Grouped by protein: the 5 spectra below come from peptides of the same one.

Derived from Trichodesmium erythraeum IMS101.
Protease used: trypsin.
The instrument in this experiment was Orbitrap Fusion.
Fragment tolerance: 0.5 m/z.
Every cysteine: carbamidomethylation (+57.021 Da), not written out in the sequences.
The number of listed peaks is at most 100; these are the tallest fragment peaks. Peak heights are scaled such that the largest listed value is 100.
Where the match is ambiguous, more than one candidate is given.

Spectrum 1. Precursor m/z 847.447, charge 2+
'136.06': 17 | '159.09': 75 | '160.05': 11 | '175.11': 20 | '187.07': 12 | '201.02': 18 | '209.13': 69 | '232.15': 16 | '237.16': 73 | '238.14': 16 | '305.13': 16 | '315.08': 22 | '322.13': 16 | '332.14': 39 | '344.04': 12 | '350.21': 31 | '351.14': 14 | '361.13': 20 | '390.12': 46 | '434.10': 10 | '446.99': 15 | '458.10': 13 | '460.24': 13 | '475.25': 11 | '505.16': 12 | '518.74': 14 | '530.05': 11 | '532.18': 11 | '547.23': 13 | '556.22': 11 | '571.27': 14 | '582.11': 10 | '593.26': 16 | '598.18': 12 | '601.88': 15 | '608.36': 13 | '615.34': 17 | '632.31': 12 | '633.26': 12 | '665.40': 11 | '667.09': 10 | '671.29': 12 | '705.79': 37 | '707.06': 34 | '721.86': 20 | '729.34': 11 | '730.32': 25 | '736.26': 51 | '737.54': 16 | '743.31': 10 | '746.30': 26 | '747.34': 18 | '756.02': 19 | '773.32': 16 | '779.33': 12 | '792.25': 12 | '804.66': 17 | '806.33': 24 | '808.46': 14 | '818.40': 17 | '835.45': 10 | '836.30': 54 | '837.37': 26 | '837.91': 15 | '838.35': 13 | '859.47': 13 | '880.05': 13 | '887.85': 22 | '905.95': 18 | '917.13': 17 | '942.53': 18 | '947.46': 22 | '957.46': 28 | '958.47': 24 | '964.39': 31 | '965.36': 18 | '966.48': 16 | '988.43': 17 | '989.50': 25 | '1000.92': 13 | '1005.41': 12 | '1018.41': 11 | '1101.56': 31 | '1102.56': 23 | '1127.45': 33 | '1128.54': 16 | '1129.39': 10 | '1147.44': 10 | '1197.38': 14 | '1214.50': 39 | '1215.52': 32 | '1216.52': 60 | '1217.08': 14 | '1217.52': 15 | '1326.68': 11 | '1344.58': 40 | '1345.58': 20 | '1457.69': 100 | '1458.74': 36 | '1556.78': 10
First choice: HVIQDIELLQDSQR (confidence 0.99)
Explained peaks:
- 175.11: y1
- 209.13: a2
- 237.16: b2
- 322.13: a3
- 332.14: b3-H2O
- 350.21: b3
- 390.12: y3
- 460.24: b4-H2O
- 505.16: y4
- 593.26: b5
- 633.26: y5
- 729.34: y12 2+ or y6-NH3
- 746.30: y6
- 818.40: b7-NH3
- 835.45: b7
- 859.47: y7
- 988.43: y8
- 1101.56: y9
- 1102.56: y9 13C
- 1216.52: y10
- 1344.58: y11
- 1345.58: y11 13C
- 1457.69: y12
- 1458.74: y12 13C
- 1556.78: y13

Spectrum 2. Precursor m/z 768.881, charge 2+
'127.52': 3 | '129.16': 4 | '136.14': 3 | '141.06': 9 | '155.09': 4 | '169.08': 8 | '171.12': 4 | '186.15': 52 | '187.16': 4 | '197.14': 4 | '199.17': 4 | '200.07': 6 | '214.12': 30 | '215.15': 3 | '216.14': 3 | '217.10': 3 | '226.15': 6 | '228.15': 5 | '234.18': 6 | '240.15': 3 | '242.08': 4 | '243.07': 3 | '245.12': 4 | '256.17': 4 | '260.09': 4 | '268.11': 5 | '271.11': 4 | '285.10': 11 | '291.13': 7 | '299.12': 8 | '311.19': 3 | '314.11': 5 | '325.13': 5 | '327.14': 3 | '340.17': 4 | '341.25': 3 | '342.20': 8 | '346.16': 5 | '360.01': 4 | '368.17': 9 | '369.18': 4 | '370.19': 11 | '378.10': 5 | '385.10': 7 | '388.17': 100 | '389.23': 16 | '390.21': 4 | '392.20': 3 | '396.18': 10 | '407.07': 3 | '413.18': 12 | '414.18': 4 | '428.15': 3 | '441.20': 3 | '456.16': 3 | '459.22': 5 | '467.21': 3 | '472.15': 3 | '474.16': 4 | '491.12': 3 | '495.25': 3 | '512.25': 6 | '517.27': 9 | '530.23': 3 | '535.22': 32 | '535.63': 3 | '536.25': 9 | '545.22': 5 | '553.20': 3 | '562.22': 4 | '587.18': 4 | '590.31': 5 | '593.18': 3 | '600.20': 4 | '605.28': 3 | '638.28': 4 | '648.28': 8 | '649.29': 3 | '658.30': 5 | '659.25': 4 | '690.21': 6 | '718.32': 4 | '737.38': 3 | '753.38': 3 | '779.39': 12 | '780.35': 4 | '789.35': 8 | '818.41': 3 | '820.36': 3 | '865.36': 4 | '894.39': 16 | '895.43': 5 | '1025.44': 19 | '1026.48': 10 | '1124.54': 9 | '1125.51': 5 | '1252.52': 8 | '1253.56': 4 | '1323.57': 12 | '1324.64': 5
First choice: NVAGAVMDMLFPGSK (confidence 0.99)
Explained peaks:
- 186.15: a2
- 197.14: b2-NH3
- 214.12: b2
- 234.18: y2
- 268.11: b3-NH3
- 285.10: b3
- 291.13: y3
- 314.11: a4
- 325.13: b4-NH3
- 342.20: b4
- 370.19: y4-H2O
- 385.10: a5
- 388.17: y4
- 389.23: y4 13C
- 396.18: b5-NH3
- 413.18: b5
- 414.18: b5 13C
- 495.25: b6-NH3
- 512.25: b6
- 517.27: y5-H2O
- 535.22: y5
- 648.28: y6
- 649.29: y6 13C
- 779.39: y7
- 780.35: y7 13C
- 894.39: y8
- 895.43: y8 13C
- 1025.44: y9
- 1026.48: y9 13C
- 1124.54: y10
- 1125.51: y10 13C
- 1252.52: y12
- 1253.56: y12 13C
- 1323.57: y13
- 1324.64: y13 13C

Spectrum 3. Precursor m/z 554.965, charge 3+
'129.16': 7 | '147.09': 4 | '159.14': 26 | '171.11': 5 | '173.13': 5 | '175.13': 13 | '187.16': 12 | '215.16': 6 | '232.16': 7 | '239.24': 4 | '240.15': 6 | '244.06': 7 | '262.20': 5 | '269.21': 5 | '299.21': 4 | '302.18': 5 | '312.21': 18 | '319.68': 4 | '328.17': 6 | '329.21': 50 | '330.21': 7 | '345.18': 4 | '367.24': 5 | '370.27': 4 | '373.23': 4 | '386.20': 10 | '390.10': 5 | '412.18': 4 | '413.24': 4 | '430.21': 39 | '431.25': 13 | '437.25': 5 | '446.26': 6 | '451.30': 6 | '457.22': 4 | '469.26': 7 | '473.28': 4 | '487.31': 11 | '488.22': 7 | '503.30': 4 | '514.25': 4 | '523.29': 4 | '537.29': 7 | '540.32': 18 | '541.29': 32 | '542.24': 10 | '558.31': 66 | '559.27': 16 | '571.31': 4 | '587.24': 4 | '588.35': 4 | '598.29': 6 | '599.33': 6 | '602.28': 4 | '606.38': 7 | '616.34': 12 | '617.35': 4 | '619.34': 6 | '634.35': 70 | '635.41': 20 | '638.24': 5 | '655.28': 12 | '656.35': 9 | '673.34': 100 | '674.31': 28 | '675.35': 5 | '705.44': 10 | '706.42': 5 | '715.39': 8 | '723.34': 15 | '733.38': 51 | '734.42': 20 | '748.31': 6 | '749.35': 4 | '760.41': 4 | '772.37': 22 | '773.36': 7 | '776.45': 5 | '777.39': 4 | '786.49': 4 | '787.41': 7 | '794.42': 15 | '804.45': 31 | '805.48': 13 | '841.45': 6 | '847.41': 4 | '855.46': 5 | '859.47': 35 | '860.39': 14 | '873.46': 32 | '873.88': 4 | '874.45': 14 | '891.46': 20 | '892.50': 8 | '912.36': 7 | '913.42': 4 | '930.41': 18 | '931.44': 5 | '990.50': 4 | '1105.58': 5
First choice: KGLSTFVASVDQTPGR (confidence 0.99)
Explained peaks:
- 175.13: y1
- 232.16: y2
- 299.21: b3
- 312.21: y3-NH3
- 329.21: y3
- 386.20: b4
- 412.18: y4-H2O
- 430.21: y4
- 431.25: y4 13C
- 446.26: b9 2+
- 469.26: b5-H2O
- 487.31: b5
- 540.32: y5-H2O
- 541.29: y5-NH3
- 542.24: y5-NH3 13C
- 558.31: y5
- 559.27: y5 13C
- 616.34: b6-H2O
- 634.35: b6
- 635.41: b6 13C
- 655.28: y6-H2O
- 673.34: y6
- 674.31: y6 13C
- 705.44: a7
- 715.39: b7-H2O
- 733.38: b7
- 734.42: b7 13C
- 772.37: y7
- 773.36: y7 13C
- 804.45: b8
- 805.48: b8 13C
- 859.47: y8
- 860.39: y8 13C
- 873.46: b9-H2O
- 891.46: b9
- 892.50: b9 13C
- 930.41: y9
- 931.44: y9 13C
- 990.50: b10
- 1105.58: b11

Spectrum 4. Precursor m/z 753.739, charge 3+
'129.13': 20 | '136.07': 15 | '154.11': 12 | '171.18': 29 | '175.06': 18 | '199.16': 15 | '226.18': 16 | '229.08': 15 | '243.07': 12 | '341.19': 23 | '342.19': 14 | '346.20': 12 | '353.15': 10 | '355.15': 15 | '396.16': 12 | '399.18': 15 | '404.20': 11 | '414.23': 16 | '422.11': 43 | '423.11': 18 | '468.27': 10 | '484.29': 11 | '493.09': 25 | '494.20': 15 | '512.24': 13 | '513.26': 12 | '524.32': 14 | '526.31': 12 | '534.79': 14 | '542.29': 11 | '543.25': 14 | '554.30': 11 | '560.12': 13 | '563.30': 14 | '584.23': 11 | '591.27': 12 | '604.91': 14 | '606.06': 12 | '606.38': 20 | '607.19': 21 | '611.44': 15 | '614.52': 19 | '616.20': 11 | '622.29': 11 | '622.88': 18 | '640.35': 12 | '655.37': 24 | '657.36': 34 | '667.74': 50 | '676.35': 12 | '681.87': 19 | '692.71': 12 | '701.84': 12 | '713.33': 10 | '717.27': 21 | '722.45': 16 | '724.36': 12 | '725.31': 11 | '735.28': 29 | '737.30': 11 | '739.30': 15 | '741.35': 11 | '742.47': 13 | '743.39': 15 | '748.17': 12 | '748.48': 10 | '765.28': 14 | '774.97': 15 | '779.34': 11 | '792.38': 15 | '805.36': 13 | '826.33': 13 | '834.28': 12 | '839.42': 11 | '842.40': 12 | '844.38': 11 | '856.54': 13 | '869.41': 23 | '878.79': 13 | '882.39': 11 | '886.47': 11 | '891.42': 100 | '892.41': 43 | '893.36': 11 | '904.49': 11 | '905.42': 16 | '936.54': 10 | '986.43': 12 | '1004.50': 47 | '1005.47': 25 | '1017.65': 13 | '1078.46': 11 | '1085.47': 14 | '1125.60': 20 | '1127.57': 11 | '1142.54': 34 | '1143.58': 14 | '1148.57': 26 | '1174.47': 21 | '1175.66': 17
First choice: KIQATLSNQTGILGVELACDK (confidence 0.99)
Explained peaks:
- 353.15: b3-NH3
- 422.11: y3
- 493.09: y4
- 524.32: b5-H2O
- 542.29: b5
- 543.25: b10 2+
- 606.38: y5
- 655.37: b6
- 713.33: b14 2+
- 717.27: y6-H2O
- 724.36: b7-H2O
- 735.28: y6
- 742.47: b7
- 834.28: y7
- 839.42: b8-NH3
- 891.42: y8
- 892.41: y8 13C
- 986.43: y9-H2O
- 1004.50: y9
- 1005.47: y9 13C
- 1085.47: b10
- 1142.54: b11
- 1143.58: b11 13C
- 1174.47: y11
- 1175.66: y11 13C

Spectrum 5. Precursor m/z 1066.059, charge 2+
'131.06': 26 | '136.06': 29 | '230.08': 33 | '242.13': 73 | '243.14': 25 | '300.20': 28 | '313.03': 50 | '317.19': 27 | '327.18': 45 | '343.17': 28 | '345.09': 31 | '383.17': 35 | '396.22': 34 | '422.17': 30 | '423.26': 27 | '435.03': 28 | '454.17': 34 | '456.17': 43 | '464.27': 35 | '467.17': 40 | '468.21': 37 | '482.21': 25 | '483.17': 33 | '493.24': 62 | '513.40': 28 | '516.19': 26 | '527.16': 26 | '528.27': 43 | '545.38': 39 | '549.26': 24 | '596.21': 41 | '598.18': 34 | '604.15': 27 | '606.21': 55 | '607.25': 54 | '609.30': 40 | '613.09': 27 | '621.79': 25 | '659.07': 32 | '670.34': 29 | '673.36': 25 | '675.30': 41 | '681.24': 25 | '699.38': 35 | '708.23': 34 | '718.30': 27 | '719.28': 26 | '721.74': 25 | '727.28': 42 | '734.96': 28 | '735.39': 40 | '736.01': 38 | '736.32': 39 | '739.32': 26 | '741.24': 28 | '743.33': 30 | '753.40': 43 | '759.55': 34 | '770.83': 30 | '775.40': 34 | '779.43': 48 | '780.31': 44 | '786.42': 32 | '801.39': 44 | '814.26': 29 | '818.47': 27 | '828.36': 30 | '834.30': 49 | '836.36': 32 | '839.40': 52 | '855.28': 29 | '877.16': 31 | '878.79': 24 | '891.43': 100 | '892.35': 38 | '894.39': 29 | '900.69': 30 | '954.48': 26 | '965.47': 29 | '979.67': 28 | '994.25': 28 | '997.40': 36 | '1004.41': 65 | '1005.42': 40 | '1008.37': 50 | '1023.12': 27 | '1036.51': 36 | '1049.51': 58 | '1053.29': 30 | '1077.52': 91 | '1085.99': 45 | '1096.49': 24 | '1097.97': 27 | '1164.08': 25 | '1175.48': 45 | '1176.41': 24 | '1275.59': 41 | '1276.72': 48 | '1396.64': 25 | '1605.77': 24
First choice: IQATLSNQTGILGVELACDK (confidence 0.99)
Explained peaks:
- 242.13: b2
- 313.03: b3
- 396.22: b4-H2O
- 422.17: y3
- 493.24: y4
- 527.16: b5
- 606.21: y5
- 718.30: y6-NH3
- 735.39: y6
- 759.55: y14 2+
- 828.36: a8
- 834.30: y7
- 839.40: b8-NH3
- 891.43: y8
- 892.35: y8 13C
- 1004.41: y9
- 1005.42: y9 13C
- 1275.59: y12
- 1396.64: b14

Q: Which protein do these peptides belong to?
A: Cyanophycin synthetase (Tery_1965, Q113V7).

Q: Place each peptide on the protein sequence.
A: KIQATLSNQTGILGVELACDK (200-220), IQATLSNQTGILGVELACDK (201-220), NVAGAVMDMLFPGSK (470-484), KGLSTFVASVDQTPGR (716-731), HVIQDIELLQDSQR (877-890).

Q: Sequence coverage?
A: Residue count: 66 covered of 902 total (7%).